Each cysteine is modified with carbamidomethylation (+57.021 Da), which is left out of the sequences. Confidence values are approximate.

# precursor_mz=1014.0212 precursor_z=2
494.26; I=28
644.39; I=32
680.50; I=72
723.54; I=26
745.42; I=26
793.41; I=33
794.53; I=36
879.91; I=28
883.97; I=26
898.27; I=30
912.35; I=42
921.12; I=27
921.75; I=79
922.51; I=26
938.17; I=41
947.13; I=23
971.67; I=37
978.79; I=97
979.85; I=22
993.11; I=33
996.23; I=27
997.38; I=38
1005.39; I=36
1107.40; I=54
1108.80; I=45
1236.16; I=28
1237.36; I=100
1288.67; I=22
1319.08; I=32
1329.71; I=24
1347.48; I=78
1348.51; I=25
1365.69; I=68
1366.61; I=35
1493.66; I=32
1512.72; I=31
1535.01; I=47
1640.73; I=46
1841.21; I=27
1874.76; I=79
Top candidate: VSSIFQEEEGQIWELVK[+6.0201], very high
Precursor mass error: -3.7 ppm | Intensity explained: 51% | Source protein: Nestin (Nes, Q6P5H2) | Organism: Mus musculus | Observed mass: 2026.028 Da
Interpreted peaks:
494.26; I=28 <y4+>
644.39; I=32 <b6-H2O+>
680.50; I=72 <y5+>
723.54; I=26 <?>
745.42; I=26 <?>
793.41; I=33 <y6+>
794.53; I=36 <?>
879.91; I=28 <?>
883.97; I=26 <?>
898.27; I=30 <?>
912.35; I=42 <?>
921.12; I=27 <y15++>
921.75; I=79 <y7+>
922.51; I=26 <?>
938.17; I=41 <?>
947.13; I=23 <?>
971.67; I=37 <?>
978.79; I=97 <y8+>
979.85; I=22 <y8+ iso1>
993.11; I=33 <?>
996.23; I=27 <?>
997.38; I=38 <?>
1005.39; I=36 <?>
1107.40; I=54 <y9+>
1108.80; I=45 <?>
1236.16; I=28 <?>
1237.36; I=100 <?>
1288.67; I=22 <?>
1319.08; I=32 <?>
1329.71; I=24 <b12-H2O+>
1347.48; I=78 <b12+>
1348.51; I=25 <b12+ iso1>
1365.69; I=68 <y11+>
1366.61; I=35 <y11+ iso1>
1493.66; I=32 <y12+>
1512.72; I=31 <?>
1535.01; I=47 <?>
1640.73; I=46 <y13+>
1841.21; I=27 <?>
1874.76; I=79 <b16+>

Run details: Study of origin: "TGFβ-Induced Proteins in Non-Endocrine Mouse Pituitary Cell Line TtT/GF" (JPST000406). The biological material was derived from Mus musculus. The sample: strain: TtT/GF; material: cultured cells; silac mix: vehicle (light) and TGFβ (heavy); fraction: fraction 3. Peptides were generated by digestion with trypsin. The measurements were made on LTQ Orbitrap. Low-resolution MS/MS; allow 0.5 m/z on fragment masses.